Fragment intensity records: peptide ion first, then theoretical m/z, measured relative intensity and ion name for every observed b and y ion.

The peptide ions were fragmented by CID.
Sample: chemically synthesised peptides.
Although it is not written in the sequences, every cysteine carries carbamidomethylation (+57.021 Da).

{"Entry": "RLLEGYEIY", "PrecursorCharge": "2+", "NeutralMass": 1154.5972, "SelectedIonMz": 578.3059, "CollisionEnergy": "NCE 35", "peaks": {"182.0812": [24.0, "y1"],"295.1652": [14.0, "y2"],"366.7056": [2.0, "b6++"],"383.2765": [6.0, "b3"],"424.2078": [6.0, "y3"],"431.2269": [15.0, "b7++"],"487.7689": [94.0, "b8++"],"512.3191": [8.0, "b4"],"569.3406": [18.0, "b5"],"644.2926": [2.0, "y5"],"732.4039": [15.0, "b6"],"773.3352": [4.0, "y6"],"861.4465": [77.0, "b7"],"974.5306": [100.0, "b8"]}}

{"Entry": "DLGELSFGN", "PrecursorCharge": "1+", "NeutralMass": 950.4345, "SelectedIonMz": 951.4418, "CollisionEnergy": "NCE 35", "peaks": {"286.1397": [1.0, "b3"],"337.1506": [4.0, "y3"],"415.1823": [10.0, "b4"],"424.1827": [15.0, "y4"],"528.2664": [33.0, "b5"],"537.2667": [22.0, "y5"],"615.2985": [47.0, "b6"],"666.3093": [7.0, "y6"],"723.3308": [30.0, "y7"],"762.3668": [100.0, "b7"],"819.3883": [84.0, "b8"],"836.4149": [4.0, "y8"]}}

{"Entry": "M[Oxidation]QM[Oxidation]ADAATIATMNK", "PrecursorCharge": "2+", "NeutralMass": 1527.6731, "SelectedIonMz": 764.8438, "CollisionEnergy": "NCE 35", "peaks": {"261.1557": [14.3, "y2"],"276.1013": [17.9, "b2"],"389.7100": [14.3, "y7++"],"392.1962": [25.0, "y3"],"423.1367": [10.7, "b3"],"425.2286": [7.1, "y8++"],"460.7471": [10.7, "y9++"],"493.2439": [46.4, "y4"],"494.1738": [21.4, "b4"],"518.2606": [25.0, "y10++"],"553.7792": [10.7, "y11++"],"564.2810": [57.1, "y5"],"609.2007": [28.6, "b5"],"627.2969": [14.3, "y12++"],"677.3651": [35.7, "y6"],"680.2379": [21.4, "b6"],"691.3262": [28.6, "y13++"],"751.2750": [25.0, "b7"],"778.4128": [28.6, "y7"],"849.4499": [35.7, "y8"],"852.3226": [10.7, "b8"],"920.4870": [28.6, "y9"],"965.4067": [28.6, "b9"],"1035.5139": [57.1, "y10"],"1036.4438": [21.4, "b10"],"1106.5510": [53.6, "y11"],"1137.4915": [17.9, "b11"],"1253.5864": [100.0, "y12"],"1268.5320": [14.3, "b12"],"1381.6450": [14.3, "y13"],"1382.5748": [14.3, "b13"]}}

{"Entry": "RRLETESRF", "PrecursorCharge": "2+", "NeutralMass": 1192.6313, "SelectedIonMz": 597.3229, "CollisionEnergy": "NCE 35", "peaks": {"313.2095": [2.1, "b2"],"393.2169": [2.1, "b6++"],"409.2194": [26.9, "y3"],"426.2935": [3.2, "b3"],"514.7834": [100.0, "b8++"],"519.2723": [25.8, "y8++"],"538.2620": [2.1, "y4"],"555.3362": [3.2, "b4"],"639.3097": [6.5, "y5"],"656.3839": [1.1, "b5"],"768.3522": [5.4, "y6"],"785.4265": [10.8, "b6"],"881.4363": [5.4, "y7"]}}

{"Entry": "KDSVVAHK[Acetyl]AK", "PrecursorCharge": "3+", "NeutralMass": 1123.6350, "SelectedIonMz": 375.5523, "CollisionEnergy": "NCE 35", "peaks": {"147.1128": [3.0, "y1"],"218.1499": [3.0, "y2"],"244.1292": [2.0, "b2"],"263.1608": [17.0, "y4++"],"298.6794": [11.0, "y5++"],"300.6712": [1.0, "b6++"],"331.1612": [2.0, "b3"],"348.2136": [6.0, "y6++"],"369.2007": [32.0, "b7++"],"388.2554": [13.0, "y3"],"397.7478": [4.0, "y7++"],"430.2296": [5.0, "b4"],"441.2638": [23.0, "y8++"],"454.2534": [5.0, "b8++"],"489.7720": [16.0, "b9++"],"498.7773": [100.0, "y9++"],"525.3143": [14.0, "y4"],"529.2980": [5.0, "b5"],"596.3515": [12.0, "y5"],"600.3351": [3.0, "b6"],"695.4199": [6.0, "y6"]}}

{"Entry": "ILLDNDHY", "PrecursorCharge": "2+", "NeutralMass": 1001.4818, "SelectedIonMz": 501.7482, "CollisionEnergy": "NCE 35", "peaks": {"227.1754": [33.0, "b2"],"340.2595": [4.0, "b3"],"388.6641": [5.0, "y6++"],"411.2112": [1.0, "b7++"],"434.1670": [2.0, "y3"],"445.2061": [3.0, "y7++"],"455.2864": [4.0, "b4"],"548.2100": [5.0, "y4"],"663.2369": [18.0, "y5"],"776.3210": [100.0, "y6"],"889.4050": [6.0, "y7"]}}

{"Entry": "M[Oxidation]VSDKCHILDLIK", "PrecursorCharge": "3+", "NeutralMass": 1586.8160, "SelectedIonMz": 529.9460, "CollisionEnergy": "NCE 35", "peaks": {"247.1111": [8.5, "b2"],"260.1969": [2.4, "y2"],"334.1431": [2.4, "b3"],"369.1515": [1.2, "b6++"],"373.2809": [17.1, "y3"],"426.2711": [6.1, "y7++"],"437.6809": [14.6, "b7++"],"449.1701": [8.5, "b4"],"488.3079": [9.8, "y4"],"494.2230": [37.8, "b8++"],"506.2864": [6.1, "y8++"],"550.7650": [2.4, "b9++"],"570.3339": [14.6, "y9++"],"577.2650": [1.2, "b5"],"601.3920": [30.5, "y5"],"608.2784": [36.6, "b10++"],"627.8474": [9.8, "y10++"],"664.8205": [21.9, "b11++"],"671.3634": [100.0, "y11++"],"714.4760": [14.6, "y6"],"720.8976": [19.5, "y12++"],"737.2957": [3.7, "b6"],"851.5349": [2.4, "y7"],"874.3546": [2.4, "b7"],"1011.5656": [2.4, "y8"]}}

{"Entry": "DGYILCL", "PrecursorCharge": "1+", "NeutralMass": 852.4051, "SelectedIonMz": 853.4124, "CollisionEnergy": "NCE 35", "peaks": {"292.1326": [6.0, "y2"],"336.1190": [10.0, "b3"],"405.2166": [25.0, "y3"],"449.2031": [30.0, "b4"],"518.3007": [11.0, "y4"],"562.2871": [68.0, "b5"],"681.3640": [5.0, "y5"],"722.3178": [100.0, "b6"]}}

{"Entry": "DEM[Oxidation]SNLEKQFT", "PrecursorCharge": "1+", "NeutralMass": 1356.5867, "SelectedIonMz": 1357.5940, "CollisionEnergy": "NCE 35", "peaks": {"523.2875": [23.0, "y4"],"593.1872": [4.0, "b5"],"652.3301": [15.0, "y5"],"706.2712": [27.0, "b6"],"765.4141": [9.0, "y6"],"835.3138": [23.0, "b7"],"879.4570": [8.0, "y7"],"963.4088": [10.0, "b8"],"966.4891": [9.0, "y8"],"1091.4674": [85.0, "b9"],"1113.5245": [18.0, "y9"],"1238.5358": [100.0, "b10"],"1242.5671": [80.0, "y10"]}}

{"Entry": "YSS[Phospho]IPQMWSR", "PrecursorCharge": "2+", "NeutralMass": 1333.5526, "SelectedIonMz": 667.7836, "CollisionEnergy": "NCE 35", "peaks": {"251.1026": [5.0, "b2"],"262.1510": [5.0, "y2"],"402.6947": [6.0, "y6++"],"418.1010": [2.0, "b3"],"448.2303": [6.0, "y3"],"531.1851": [4.0, "b4"],"579.2708": [4.0, "y4"],"628.2378": [2.0, "b5"],"707.3293": [1.0, "y5"],"804.3821": [100.0, "y6"],"917.4662": [2.0, "y7"],"1084.4646": [2.0, "y8"]}}

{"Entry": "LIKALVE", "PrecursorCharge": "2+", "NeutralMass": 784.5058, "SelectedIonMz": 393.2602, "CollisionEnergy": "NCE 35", "peaks": {"148.0604": [23.0, "y1"],"227.1754": [29.0, "b2"],"247.1288": [10.0, "y2"],"319.7336": [5.0, "b6++"],"336.7182": [1.0, "y6++"],"355.2704": [3.0, "b3"],"431.2500": [3.0, "y4"],"539.3915": [11.0, "b5"],"559.3450": [100.0, "y5"],"638.4600": [50.0, "b6"],"672.4291": [7.0, "y6"]}}

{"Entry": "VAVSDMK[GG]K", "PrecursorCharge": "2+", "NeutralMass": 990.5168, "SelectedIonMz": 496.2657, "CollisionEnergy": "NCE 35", "peaks": {"147.1128": [1.0, "y1"],"171.1128": [30.0, "b2"],"270.1812": [14.0, "b3"],"318.1627": [2.0, "y4++"],"357.2133": [7.0, "b4"],"389.2507": [7.0, "y2"],"411.2129": [88.0, "y6++"],"423.2129": [1.0, "b7++"],"446.7315": [15.0, "y7++"],"472.2402": [13.0, "b5"],"520.2912": [17.0, "y3"],"603.2807": [4.0, "b6"],"635.3181": [29.0, "y4"],"722.3502": [100.0, "y5"],"821.4186": [73.0, "y6"],"845.4186": [8.0, "b7"],"892.4557": [9.0, "y7"]}}